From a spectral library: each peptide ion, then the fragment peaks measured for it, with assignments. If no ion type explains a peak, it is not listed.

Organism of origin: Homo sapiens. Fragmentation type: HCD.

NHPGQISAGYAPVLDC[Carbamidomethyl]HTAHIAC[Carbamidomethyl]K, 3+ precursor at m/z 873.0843
[197.128,4] int PV
[224.114,12] a2
[235.082,48] b2-17
[252.109,100] b2
[283.140,21] int PGQ
[307.143,22] y2
[378.180,19] y3
[396.225,10] int PGQI
[425.241,5] int PVLD
[491.269,7] y4
[513.245,5] b10(2+)
[534.241,5] b5
[540.249,2] b11-17(2+)
[548.765,4] b11(2+)
[549.256,19] y9(2+)
[554.293,3] int PGQISA
[606.770,3] y10(2+)
[628.322,10] y5
[647.328,11] b6
[663.307,5] y11(2+)
[699.361,7] y6
[761.371,25] y13(2+)
[796.884,5] y14(2+)
[797.390,7] y14(2+)+i
[800.406,14] y7
[805.396,4] b8
[862.416,15] b9
[867.411,14] parent-17(3+)
[906.927,5] y16(2+)
[937.462,6] y8
[985.962,12] y18(2+)
[1025.475,11] b10
[1042.507,7] y19(2+)
[1063.992,6] b20(2+)
[1079.485,5] b11-17
[1096.517,27] b11
[1120.544,4] b21(2+)
[1156.052,5] b22(2+)
[1174.566,5] y22-18(2+)
[1183.572,40] y22(2+)
[1212.521,12] y10
[1292.647,4] b13
[1325.606,11] y11
[1521.732,33] y13
[1592.768,10] y14
[1812.844,5] y16
[1970.911,4] y18
Probability: 99%